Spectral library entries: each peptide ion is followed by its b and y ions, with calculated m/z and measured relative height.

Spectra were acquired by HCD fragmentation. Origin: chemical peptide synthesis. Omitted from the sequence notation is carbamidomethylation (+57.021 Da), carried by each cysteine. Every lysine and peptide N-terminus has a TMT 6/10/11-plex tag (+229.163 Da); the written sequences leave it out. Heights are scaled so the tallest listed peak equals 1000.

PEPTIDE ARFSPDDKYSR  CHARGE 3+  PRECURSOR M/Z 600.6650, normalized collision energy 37
175.119		840 y(1)
262.151		100 y(2)
301.207		60 b(1)
391.740		620 y(4) 2+
425.214		80 y(3)
449.253		880 y(5) 2+
452.248		250 b(6) 2+
457.308		90 b(2)
509.761		320 b(7) 2+
555.293		100 y(7) 2+
672.343		100 y(9) 2+
688.390		70 b(8) 2+
769.922		70 b(9) 2+
782.472		190 y(4)
813.438		1000 b(10) 2+
897.499		180 y(5)
903.489		690 b(6)
1018.516		650 b(7)

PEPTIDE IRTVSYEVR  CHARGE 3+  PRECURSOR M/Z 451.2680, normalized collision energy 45
175.119		1000 y(1)
250.181		150 b(2) 2+
274.187		840 y(2)
300.705		60 b(3) 2+
343.254		260 b(1)
350.239		30 b(4) 2+
393.755		170 b(5) 2+
403.230		160 y(3)
475.287		60 b(6) 2+
499.355		30 b(2)
505.275		10 y(8) 2+
539.808		60 b(7) 2+
566.293		110 y(4)
653.325		310 y(5)
699.471		20 b(4)
752.394		70 y(6)
786.503		60 b(5)
853.441		110 y(7)

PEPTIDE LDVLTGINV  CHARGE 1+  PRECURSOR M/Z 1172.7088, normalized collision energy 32
232.129		40 y(2)
343.254		170 b(1)
458.281		1000 b(2)
503.282		10 y(5)
557.350		770 b(3)
670.434		780 b(4)
771.481		400 b(5)
828.503		670 b(6)
941.587		420 b(7)
1055.630		190 b(8)

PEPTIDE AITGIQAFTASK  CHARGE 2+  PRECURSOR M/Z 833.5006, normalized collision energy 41
301.207		1000 b(1)
376.276		250 y(1)
414.291		480 b(2)
463.308		300 y(2)
515.339		300 b(3)
534.345		230 y(3)
572.361		650 b(4)
635.393		240 y(4)
685.445		310 b(5)
782.461		180 y(5)
813.503		330 b(6)
853.498		150 y(6)
884.540		190 b(7)
981.557		90 y(7)
1031.609		70 b(8)
1094.641		20 y(8)
1132.656		30 b(9)
1151.662		50 y(9)
1203.693		10 b(10)
1252.710		50 y(10)
1365.794		10 y(11)

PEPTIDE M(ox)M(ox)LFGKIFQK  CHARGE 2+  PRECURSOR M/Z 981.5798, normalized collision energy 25
376.276		1000 y(1)
377.206		310 b(1)
504.334		680 y(2)
637.325		370 b(3)
651.403		920 y(3)
663.421		230 y(7) 2+
764.487		400 y(4)
793.481		370 y(9) 2+
793.946		810 b(9) 2+
1121.745		240 y(5)
1178.766		830 y(6)
1198.673		310 b(6)
1325.835		400 y(7)
1458.825		370 b(8)